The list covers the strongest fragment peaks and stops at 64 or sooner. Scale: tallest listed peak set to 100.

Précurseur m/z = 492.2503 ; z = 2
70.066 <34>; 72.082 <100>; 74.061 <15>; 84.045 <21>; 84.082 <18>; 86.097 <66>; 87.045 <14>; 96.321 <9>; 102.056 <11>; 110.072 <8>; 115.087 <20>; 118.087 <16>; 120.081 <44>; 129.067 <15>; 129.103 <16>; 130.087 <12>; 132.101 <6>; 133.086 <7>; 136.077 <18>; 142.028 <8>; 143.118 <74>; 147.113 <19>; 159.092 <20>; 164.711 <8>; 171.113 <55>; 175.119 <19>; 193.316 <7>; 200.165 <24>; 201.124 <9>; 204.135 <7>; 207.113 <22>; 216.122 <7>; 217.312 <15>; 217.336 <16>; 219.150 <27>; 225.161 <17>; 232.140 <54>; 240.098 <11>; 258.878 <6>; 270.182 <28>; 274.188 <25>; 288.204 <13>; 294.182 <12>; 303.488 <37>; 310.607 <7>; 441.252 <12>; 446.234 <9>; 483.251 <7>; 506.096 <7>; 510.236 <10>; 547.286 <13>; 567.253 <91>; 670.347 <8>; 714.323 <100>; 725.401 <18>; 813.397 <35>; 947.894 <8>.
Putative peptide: GIVFGYDGR
Reliability: 99%
Error: -1.2 ppm
Bonds covered: 6 of 8
Neutral mass: 982.486 Da
Order taken from the database: G1-I2, Y6-D7
Annotation: 72.082 is immonium V; 86.097 is immonium L/I; 120.081 is immonium F; 136.077 is immonium Y; 143.118 is a2; 171.113 is b2; 175.119 is y1; 232.140 is y2; 270.182 is b3; 483.251 is precursor-H2O^2+; 510.236 is y4; 567.253 is y5; 714.323 is y6; 813.397 is y7

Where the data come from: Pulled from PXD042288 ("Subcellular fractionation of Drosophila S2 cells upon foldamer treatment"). The sample under study is from Drosophila melanogaster. The study examines how synthetic foldamers that mimic double-stranded DNA affect the chromatin-bound proteome, with a focus on interference with the origin recognition complex. Drosophila cells were grown with 10 µM foldamer or without foldamer for 48 h, then separated into subcellular fractions for proteomic comparison. Cells were separated with a subcellular protein fractionation kit with an adapted MNase step, then digested by iST with SP3. Peptides were run on nanoLC C18 with a 50-min gradient and DDA on a Q Exactive HF or Orbitrap Exploris 480. Sample details: material: cultured cells; medium: Schneider's Drosophila medium; time: 48 h. The peptides come from proteins digested with trypsin. Instrument: Q Exactive HF; fragmentation: HCD.